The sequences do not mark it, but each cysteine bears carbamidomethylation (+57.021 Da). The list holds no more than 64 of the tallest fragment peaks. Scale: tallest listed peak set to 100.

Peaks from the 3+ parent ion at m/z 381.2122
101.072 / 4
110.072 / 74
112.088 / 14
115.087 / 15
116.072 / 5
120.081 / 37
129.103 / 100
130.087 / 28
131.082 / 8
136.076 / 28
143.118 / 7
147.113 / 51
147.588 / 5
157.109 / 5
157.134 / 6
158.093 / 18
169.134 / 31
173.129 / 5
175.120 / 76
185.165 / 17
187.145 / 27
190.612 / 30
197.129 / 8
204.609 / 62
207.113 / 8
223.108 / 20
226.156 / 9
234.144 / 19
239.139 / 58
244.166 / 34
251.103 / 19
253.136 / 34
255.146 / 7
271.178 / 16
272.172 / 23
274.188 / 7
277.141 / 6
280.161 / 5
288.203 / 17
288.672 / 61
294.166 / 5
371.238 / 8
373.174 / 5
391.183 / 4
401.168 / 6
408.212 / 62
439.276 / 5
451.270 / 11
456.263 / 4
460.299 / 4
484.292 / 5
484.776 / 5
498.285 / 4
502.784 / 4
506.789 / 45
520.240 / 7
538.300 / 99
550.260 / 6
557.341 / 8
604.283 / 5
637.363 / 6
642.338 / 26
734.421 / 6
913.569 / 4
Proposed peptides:
1. HRNPVSYLR (secure)
Chemical formula: C50H80N18O13; Theoretical neutral mass: 1140.6152 Da; Precursor error: -0.4 ppm; Matched intensity: 41%; Bonds covered: 8 of 8; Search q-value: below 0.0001; Source protein: C2H2 finger domain-containing protein (NCU04022, Q1K608); Order not fixed by the main ion series: none
What each peak is:
110.07  immonium H
112.09  immonium R-NH3
136.08  immonium Y
147.59  b2(2+)
157.11  y1-H2O
158.09  y1-NH3
175.12  y1
204.61  b3(2+)
253.14  b4(2+)
271.18  y2-NH3
277.14  b2-NH3
288.20  y2
294.17  b2
391.18  b3-NH3
408.21  b3
451.27  y3
502.78  y8(2+)
538.30  y4
637.36  y5
734.42  y6

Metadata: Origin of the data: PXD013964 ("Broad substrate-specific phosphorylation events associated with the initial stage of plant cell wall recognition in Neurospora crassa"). Taxonomy: Neurospora crassa. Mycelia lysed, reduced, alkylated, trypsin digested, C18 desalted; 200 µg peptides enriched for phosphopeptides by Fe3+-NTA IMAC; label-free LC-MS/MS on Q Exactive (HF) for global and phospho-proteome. The sample: strain: FGSC 2489; genotype: wild type; medium: Vogel's salts, pre-grown on 2% sucrose; treatment: D-xylose; dose: 2 mM; time: 2 minute. Proteins were digested with trypsin.